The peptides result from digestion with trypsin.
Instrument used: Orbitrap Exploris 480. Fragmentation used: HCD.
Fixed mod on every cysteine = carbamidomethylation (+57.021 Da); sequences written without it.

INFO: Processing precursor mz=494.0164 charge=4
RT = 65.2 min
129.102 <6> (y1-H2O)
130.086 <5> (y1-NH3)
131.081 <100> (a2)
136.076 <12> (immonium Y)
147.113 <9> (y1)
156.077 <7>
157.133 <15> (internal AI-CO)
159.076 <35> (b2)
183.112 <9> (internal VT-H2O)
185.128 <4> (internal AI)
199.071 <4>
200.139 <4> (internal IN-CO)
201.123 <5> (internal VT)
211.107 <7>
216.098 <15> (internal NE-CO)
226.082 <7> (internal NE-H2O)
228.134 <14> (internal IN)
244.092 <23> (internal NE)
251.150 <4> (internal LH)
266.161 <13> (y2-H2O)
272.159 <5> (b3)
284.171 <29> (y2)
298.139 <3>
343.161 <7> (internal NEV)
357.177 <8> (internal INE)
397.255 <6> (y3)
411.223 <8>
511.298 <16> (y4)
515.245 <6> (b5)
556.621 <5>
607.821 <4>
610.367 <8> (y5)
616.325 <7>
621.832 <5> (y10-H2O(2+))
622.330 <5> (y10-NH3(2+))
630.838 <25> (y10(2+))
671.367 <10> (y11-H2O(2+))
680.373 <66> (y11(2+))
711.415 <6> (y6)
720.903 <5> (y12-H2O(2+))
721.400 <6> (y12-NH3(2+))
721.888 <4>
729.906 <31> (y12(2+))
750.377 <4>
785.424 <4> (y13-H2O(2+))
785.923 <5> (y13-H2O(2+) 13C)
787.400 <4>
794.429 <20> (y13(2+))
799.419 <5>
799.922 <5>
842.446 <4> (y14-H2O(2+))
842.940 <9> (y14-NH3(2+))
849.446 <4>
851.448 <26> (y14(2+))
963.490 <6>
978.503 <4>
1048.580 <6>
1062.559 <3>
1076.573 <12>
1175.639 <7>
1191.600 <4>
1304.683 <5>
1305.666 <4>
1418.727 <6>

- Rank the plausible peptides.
  SAINEVVTREYTVNLHK
Conf.: very high, 99%

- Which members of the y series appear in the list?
  y1, y2, y3, y4, y5, y6, y10, y11, y12, y13 and y14.